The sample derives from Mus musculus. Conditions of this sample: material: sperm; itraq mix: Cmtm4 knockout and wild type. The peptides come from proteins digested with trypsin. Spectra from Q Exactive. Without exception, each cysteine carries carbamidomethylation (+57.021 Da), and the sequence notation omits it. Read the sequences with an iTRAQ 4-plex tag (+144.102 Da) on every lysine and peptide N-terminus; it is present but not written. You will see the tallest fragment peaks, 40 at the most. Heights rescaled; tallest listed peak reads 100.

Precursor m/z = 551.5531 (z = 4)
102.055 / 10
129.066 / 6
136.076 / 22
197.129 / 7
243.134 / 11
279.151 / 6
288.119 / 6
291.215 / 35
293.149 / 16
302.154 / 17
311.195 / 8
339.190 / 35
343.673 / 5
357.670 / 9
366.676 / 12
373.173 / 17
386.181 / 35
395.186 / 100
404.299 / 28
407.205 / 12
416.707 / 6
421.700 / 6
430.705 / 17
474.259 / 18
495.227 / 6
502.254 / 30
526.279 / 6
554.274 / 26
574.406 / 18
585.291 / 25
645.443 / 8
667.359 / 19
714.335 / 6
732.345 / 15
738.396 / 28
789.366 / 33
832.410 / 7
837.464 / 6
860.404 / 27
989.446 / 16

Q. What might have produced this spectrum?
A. FDFIAVYDGPSTTAGLLK
Posterior probability: 99%

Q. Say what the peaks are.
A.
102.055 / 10 none
129.066 / 6 none
136.076 / 22 imm Y
197.129 / 7 none
243.134 / 11 none
279.151 / 6 none
288.119 / 6 none
291.215 / 35 y1
293.149 / 16 none
302.154 / 17 none
311.195 / 8 none
339.190 / 35 none
343.673 / 5 none
357.670 / 9 none
366.676 / 12 none
373.173 / 17 none
386.181 / 35 none
395.186 / 100 none
404.299 / 28 y2
407.205 / 12 b2
416.707 / 6 none
421.700 / 6 none
430.705 / 17 none
474.259 / 18 none
495.227 / 6 none
502.254 / 30 none
526.279 / 6 a3
554.274 / 26 b3
574.406 / 18 y4
585.291 / 25 none
645.443 / 8 y5
667.359 / 19 b4
714.335 / 6 none
732.345 / 15 none
738.396 / 28 b5
789.366 / 33 none
832.410 / 7 none
837.464 / 6 b6
860.404 / 27 none
989.446 / 16 none